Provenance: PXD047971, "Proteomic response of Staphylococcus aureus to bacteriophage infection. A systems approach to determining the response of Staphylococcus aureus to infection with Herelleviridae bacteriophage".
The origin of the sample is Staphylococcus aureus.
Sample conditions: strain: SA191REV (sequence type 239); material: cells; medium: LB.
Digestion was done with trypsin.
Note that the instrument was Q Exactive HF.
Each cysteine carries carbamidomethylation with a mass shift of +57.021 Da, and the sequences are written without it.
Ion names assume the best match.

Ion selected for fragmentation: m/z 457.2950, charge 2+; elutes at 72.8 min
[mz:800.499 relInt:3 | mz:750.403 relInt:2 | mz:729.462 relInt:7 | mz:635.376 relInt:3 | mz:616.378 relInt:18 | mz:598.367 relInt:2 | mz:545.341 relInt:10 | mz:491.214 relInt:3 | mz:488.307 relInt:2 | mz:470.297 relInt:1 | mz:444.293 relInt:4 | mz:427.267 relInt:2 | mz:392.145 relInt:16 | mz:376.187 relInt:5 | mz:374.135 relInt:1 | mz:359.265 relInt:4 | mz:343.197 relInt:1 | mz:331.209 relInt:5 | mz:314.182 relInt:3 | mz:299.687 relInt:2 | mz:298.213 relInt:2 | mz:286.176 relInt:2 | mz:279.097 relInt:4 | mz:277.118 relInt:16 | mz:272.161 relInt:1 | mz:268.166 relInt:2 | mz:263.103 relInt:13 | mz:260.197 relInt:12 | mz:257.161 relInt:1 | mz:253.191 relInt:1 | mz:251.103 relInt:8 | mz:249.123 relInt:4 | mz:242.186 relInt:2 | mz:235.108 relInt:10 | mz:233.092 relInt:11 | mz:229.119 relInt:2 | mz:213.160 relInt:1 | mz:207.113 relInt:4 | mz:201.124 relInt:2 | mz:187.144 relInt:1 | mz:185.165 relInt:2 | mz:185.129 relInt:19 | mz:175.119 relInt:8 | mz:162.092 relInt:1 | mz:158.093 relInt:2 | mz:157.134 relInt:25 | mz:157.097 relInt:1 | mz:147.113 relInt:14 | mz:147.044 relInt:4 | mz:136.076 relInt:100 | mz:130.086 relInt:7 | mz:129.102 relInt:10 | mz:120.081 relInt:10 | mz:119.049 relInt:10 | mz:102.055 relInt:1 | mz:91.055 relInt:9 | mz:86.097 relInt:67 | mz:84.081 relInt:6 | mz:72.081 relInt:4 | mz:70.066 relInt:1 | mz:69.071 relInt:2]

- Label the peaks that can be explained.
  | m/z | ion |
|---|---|
| 72.081 | imm. V |
| 86.097 | imm. L/I |
| 157.134 | a2 |
| 158.093 | y1-NH3 |
| 175.119 | y1 |
| 185.129 | b2 |
| 257.161 | y2-NH3 |
| 268.166 | internal-IAT-H2O |
| 272.161 | internal-TLG |
| 286.176 | internal-IAT |
| 298.213 | b3 |
| 299.687 | y6-H2O²⁺ |
| 314.182 | y3-NH3 |
| 331.209 | y3 |
| 343.197 | internal-ATLG |
| 427.267 | y4-NH3 |
| 444.293 | y4 |
| 470.297 | b5 |
| 545.341 | y5 |
| 598.367 | y6-H2O |
| 616.378 | y6 |
| 729.462 | y7 |
| 800.499 | y8 |

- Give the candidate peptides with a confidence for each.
  #1 LAIATLGVR 99%

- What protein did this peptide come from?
  Acid sugar phosphatase (nagD, Q99VE8), residues 130 to 138.

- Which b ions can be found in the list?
  b2, b3 and b5.

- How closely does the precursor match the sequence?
  With a calculated m/z of 457.2951, the error comes to -0.2 ppm.